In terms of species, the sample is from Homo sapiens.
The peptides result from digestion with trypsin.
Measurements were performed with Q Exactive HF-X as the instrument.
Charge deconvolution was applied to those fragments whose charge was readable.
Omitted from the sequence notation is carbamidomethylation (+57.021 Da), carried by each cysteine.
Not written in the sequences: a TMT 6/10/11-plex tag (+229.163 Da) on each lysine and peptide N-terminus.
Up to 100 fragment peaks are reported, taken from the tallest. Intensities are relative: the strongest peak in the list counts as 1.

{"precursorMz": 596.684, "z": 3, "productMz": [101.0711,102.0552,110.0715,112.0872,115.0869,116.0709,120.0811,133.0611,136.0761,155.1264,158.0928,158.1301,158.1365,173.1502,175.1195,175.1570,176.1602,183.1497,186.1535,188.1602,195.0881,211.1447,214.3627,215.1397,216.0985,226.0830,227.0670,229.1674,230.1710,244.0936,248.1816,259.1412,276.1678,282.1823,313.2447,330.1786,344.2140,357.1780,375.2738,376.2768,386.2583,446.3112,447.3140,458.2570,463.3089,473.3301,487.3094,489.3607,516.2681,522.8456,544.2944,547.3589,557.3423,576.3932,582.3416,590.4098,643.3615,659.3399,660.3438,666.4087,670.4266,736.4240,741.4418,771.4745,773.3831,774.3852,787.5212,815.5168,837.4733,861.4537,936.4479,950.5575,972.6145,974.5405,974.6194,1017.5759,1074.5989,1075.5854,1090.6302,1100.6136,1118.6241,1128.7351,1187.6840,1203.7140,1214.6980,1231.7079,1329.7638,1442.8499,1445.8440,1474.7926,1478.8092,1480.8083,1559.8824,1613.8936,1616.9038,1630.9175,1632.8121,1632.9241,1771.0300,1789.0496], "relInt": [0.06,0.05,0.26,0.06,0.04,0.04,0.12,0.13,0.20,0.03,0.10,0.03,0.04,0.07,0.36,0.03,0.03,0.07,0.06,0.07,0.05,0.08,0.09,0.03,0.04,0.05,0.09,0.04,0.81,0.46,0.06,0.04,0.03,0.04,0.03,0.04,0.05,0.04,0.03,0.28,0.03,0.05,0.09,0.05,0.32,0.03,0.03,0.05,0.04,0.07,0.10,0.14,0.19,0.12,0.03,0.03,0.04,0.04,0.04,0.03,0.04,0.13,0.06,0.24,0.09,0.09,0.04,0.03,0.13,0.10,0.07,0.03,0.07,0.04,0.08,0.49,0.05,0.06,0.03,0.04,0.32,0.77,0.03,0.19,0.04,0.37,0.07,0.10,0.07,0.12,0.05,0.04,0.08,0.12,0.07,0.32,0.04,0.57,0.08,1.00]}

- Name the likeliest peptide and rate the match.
  NNKSDTLPLATR
Match probability: 99%

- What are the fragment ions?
  imm. R-NH3 at 112.0872, y1-NH3+ at 158.0928, y1+ at 175.1195, intact tag at 230.1710, y2-NH3+ at 259.1412, y2+ at 276.1678, internal PLA at 282.1823, y3-NH3+ at 330.1786, b1+ at 344.2140, b2+ at 458.2570, y5+ at 557.3423, y6+ at 670.4266, y7+ at 771.4745, a3+ at 787.5212, b3+ at 815.5168, b5+ at 1017.5759, a6+ at 1090.6302, b6-H2O+ at 1100.6136, b6+ at 1118.6241, a7+ at 1203.7140, b7+ at 1231.7079

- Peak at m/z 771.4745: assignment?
  m/z 771.4745: y7+, the last 7 residues (TLPLATR), charge 1+.

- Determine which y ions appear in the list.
  y1, y2, y5, y6 and y7.

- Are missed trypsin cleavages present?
  1 in total, after K3.

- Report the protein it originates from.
  Periodic tryptophan protein 2 homolog (PWP2, Q15269), residues 44 to 55.